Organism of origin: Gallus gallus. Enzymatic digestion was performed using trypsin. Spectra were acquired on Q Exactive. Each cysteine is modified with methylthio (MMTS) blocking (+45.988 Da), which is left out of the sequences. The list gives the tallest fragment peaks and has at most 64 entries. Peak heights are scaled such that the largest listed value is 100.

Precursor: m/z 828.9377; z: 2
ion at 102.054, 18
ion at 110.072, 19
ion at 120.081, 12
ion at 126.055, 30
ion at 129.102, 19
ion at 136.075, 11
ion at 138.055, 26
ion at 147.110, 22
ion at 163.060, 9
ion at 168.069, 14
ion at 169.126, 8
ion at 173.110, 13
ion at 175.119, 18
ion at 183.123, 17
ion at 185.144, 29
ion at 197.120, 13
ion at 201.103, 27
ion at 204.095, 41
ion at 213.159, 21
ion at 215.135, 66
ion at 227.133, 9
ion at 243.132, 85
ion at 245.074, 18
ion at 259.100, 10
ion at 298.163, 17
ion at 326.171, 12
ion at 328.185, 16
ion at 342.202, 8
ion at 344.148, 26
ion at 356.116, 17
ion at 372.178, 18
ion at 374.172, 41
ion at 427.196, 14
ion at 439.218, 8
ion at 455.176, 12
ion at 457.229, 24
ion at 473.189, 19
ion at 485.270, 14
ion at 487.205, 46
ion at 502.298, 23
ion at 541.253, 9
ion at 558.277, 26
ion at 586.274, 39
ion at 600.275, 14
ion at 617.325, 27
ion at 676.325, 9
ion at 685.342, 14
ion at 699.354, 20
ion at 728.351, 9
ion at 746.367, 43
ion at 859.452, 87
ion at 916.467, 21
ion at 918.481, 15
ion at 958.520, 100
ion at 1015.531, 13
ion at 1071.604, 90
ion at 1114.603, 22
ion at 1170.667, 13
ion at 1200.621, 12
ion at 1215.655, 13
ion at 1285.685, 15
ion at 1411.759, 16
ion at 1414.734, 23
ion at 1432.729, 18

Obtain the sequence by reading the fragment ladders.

The precursor sits at m/z 828.9377 with charge 2+, so the neutral mass is 1655.861 Da.

Starting from water plus a proton (19.018), the y series reads from the C-terminus:
y1 147.110: +128.092 = K
y(n) 502.298: +355.188 = residues left unassigned
y(n) 617.325: +115.027 = D
y(n) 746.367: +129.042 = E
y(n) 859.452: +113.085 = L/I
y(n) 958.520: +99.068 = V
y(n) 1071.604: +113.084 = L/I
y(n) 1170.667: +99.063 = V
y(n) 1285.685: +115.018 = D
y(n) 1414.734: +129.049 = E
Taking the last y ion from MH+ leaves 242.13 = tentatively E + L/I, or K + N, order unknown

With a proton (1.007) as the starting point, the b ladder from the N-terminus reads:
b2 243.132: +242.125 = tentatively E + L/I, or K + N, order unknown
b3 372.178: +129.046 = E
b4 487.205: +115.027 = D
b5 586.274: +99.069 = V
b6 699.354: +113.080 = L/I

Combined: {242.125}EDVLVLED{355.188}K. These steps give only the mass of each gap. Leu and Ile weigh the same, so both are written L.

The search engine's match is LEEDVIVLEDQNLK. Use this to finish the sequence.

242.125 = LE (calculated 242.127)
355.188 = QNL (calculated 355.186)
The whole peptide comes to 1655.862 Da, against 1655.861 measured.

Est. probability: 99%
Fragment ions:
| m/z | ion |
|---|---|
| 958.520 | y8 |
| 1071.604 | y9 |
| 859.452 | y7 |
| 243.132 | b2 |
| 215.135 | a2 |
| 487.205 | b4 |
| 746.367 | y6 |
| 586.274 | b5 |
| 617.325 | y5 |
| 558.277 | a5 |
| 457.229 | internal-EDVI |
| 1414.734 | y12 |
| 502.298 | y4 |
| 147.110 | y1 |
| 213.159 | internal-VI |
| 699.354 | b6 |
| 129.102 | y1-18 |
| 473.189 | internal-EEDV |
| 372.178 | b3 |
| 102.054 | Imm-E |
| 328.185 | internal-DVI |
| 1285.685 | y11 |
| 485.270 | y4-17 |
| 1170.667 | y10 |
| 728.351 | y6-18 |
| 342.202 | internal-VLE |